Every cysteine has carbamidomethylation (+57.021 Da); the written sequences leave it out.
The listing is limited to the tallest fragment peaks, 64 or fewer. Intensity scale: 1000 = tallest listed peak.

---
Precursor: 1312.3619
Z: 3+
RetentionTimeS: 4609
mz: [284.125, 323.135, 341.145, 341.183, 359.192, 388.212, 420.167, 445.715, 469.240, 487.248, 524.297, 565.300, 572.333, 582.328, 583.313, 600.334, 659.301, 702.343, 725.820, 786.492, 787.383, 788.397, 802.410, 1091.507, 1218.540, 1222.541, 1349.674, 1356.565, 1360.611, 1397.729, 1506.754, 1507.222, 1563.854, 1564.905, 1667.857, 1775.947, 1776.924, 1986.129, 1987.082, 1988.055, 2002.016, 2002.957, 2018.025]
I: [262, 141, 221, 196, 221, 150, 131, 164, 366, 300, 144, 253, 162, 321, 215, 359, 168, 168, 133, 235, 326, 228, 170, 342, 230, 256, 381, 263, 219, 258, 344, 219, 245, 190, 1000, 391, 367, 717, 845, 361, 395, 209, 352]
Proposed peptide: GSITQIPILSMPEDDITHPIPDLTGYITEGQIILSR at M+1 - low, 60%
Measured neutral mass: 3934.064 Da (M+1 peak)
Labelled peaks:
* 786.492 = y7
* 1563.854 = y14
* 1775.947 = y16 +PD
* 1667.857 = y30^2+
* 359.192 = b4
* 487.248 = b5 +Q
* 600.334 = b6 +I
* 341.183 = b4-18
* 469.240 = b5-18
* 582.328 = b6-18
* 583.313 = b6-17

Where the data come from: The study covers Anaerostipes caccae and Pseudoramibacter alactolyticus. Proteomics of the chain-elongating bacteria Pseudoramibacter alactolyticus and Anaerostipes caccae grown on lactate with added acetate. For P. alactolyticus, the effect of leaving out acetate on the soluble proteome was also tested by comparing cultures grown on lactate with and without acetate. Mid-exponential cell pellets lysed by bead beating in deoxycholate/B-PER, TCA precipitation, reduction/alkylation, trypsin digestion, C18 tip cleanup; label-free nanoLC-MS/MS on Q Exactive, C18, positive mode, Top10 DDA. The sample: material: cells; time: mid-exponential phase. For digestion, trypsin was used. Acquisition: HCD on Q Exactive.